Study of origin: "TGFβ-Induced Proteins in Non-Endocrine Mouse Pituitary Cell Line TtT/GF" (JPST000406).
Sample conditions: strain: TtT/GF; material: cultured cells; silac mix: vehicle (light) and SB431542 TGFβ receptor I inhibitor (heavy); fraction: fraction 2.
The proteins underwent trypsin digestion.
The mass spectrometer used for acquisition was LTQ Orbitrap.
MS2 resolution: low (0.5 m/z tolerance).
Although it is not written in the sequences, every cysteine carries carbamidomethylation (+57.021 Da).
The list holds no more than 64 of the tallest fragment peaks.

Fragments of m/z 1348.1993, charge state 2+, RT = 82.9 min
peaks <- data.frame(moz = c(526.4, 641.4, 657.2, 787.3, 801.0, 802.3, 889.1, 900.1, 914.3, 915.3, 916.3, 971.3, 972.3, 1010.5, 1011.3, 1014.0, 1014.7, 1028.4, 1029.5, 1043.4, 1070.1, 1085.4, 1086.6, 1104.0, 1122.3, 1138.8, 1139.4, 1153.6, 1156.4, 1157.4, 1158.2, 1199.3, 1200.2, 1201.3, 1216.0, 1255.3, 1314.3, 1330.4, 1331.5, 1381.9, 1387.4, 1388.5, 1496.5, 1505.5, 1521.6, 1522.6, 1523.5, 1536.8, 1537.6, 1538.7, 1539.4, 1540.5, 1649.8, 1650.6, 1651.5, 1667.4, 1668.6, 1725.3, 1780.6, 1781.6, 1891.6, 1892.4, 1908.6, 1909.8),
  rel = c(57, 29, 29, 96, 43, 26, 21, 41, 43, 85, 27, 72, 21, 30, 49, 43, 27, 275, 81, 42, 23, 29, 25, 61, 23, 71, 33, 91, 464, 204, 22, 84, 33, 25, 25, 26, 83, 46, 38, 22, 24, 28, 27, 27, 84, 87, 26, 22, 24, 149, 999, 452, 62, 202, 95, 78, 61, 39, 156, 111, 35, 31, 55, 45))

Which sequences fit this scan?
1. IYIVQGLQLQPQDNNGLCDPYIK[Label:13C(6)] - near certain, 99%

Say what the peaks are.
| m/z | ion |
|---|---|
| 801.0 | y6 |
| 914.3 | y7 |
| 971.3 | y8 |
| 1085.4 | y9 |
| 1199.3 | y10 |
| 1314.3 | y11 |
| 1539.4 | y13 |
| 1667.4 | y14 |
| 1780.6 | y15 |
| 1908.6 | y16 |
| 1104.0 | y19 2+ |
| 1153.6 | y20 2+ |
| 787.3 | b7 |
| 915.3 | b8 |
| 1028.4 | b9 |
| 1156.4 | b10 |
| 1496.5 | b13 |
| 1521.6 | y13-H2O |
| 1522.6 | y13-NH3 |
| 1650.6 | y14-NH3 |
| 1891.6 | y16-NH3 |
| 657.2 | b6-NH3 |
| 1010.5 | b9-H2O |
| 1139.4 | b10-NH3 |
| 916.3 | b8 isotope |
| 972.3 | y8 isotope |
| 1029.5 | b9 isotope |
| 1157.4 | b10 isotope |
| 1200.2 | y10 isotope |
| 1523.5 | y13-NH3 isotope |
| 1540.5 | y13 isotope |
| 1651.5 | y14-NH3 isotope |
| 1668.6 | y14 isotope |
| 1909.8 | y16 isotope |

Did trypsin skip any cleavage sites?
There are none.

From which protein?
Myoferlin (Myof, Q69ZN7), residues 1544 to 1566.

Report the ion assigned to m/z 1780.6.
The peak at m/z 1780.6 is the ion y15, which here means the last 15 residues (LQPQDNNGLCDPYIK), charge 1+.